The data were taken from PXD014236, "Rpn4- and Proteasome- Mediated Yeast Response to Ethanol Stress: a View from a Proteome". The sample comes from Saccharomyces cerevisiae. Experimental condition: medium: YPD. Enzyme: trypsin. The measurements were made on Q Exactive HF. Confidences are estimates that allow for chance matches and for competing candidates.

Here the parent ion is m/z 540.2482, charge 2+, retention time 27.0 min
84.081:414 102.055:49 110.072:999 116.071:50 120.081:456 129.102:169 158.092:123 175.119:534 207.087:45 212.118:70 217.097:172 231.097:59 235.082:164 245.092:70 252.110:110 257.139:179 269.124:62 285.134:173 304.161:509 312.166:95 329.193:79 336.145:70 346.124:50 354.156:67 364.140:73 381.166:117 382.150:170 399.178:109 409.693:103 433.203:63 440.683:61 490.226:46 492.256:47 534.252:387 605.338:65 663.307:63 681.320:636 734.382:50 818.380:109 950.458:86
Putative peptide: FNHFTEER
Conf.: 99%
Alternatives: none in contention
Elemental formula: C48H66N14O15 | Calculated monoisotopic mass: 1078.4832 Da | Intensity explained: 72% | Cleavages seen: 6 of 7 | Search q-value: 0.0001 | Taxon: Saccharomyces cerevisiae | Precursor neutral mass: 1078.482 Da | Residues whose order the peaks leave open: F1-N2
Ions assigned:
immonium E 102.055
immonium H 110.072
immonium F 120.081
y1-NH3+ 158.092
y1+ 175.119
int(TE) 231.097
b2-NH3+ 245.092
int(NH) 252.110
int(HF-CO) 257.139
int(HF) 285.134
y2+ 304.161
b3-H2O+ 381.166
b3-NH3+ 382.150
b3+ 399.178
y6++ 409.693
y3+ 433.203
y4+ 534.252
y5-H2O+ 663.307
y5+ 681.320
y6+ 818.380